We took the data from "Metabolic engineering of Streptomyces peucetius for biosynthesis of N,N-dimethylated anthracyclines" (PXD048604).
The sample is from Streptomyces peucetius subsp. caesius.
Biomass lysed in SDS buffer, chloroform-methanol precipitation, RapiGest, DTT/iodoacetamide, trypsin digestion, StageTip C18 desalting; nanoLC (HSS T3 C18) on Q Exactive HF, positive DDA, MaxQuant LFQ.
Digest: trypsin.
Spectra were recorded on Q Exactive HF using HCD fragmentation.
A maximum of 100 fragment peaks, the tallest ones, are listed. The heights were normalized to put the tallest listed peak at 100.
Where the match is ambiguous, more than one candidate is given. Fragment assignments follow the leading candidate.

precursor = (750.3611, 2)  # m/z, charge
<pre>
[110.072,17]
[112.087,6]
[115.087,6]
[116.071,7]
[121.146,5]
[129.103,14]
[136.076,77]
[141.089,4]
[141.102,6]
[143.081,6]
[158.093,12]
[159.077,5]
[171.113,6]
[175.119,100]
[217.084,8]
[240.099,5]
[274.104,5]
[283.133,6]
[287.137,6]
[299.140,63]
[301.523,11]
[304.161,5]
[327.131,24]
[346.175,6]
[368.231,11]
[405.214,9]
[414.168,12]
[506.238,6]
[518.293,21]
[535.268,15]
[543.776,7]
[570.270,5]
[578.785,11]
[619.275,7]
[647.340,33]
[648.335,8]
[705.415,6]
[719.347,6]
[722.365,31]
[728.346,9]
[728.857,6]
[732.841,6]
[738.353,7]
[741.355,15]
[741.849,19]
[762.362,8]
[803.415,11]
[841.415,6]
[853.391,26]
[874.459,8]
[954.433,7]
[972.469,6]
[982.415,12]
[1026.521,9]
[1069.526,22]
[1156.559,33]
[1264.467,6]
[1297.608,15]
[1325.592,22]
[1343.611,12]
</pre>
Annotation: 175.119 is y(1) +R, 304.161 is y(2) +E, 405.214 is y(3) +T, 518.293 is y(4) +L, 647.340 is y(5) +E, 762.362 is y(6) +D, 543.776 is y(9)++ +PAR, 327.131 is b(2) +YY, 414.168 is b(3) +S, 738.353 is b(6) +PAR, 853.391 is b(7) +D, 982.415 is b(8) +E, 1325.592 is b(11) +LTE, 158.093 is y(1)-NH3, 287.137 is y(2)-NH3, 972.469 is y(8)-NH3, 1069.526 is y(9)-NH3, 535.268 is y(9)-NH3++, 1156.559 is y(10)-NH3, 578.785 is y(10)-NH3++, 299.140 is a(2), 954.433 is a(8), 1297.608 is a(11), 741.355 is prec-H2O++, 741.849 is prec-NH3++, 112.087 is imm. R-NH3, 136.076 is imm. Y
Peptide candidates:
1. YYSPARDELTER (confidence 99%)
Molecular formula: C65H98N18O23
Calculated monoisotopic mass: 1498.7052 Da
Intensity explained: 69%
Bonds covered: 8 of 11
From protein: WYL domain-containing protein (OGH68_06835, A0ABY6I2K8)
Taxon: Streptomyces peucetius
Neutral mass: 1498.708 Da
Stretches of unproven order: P4-R6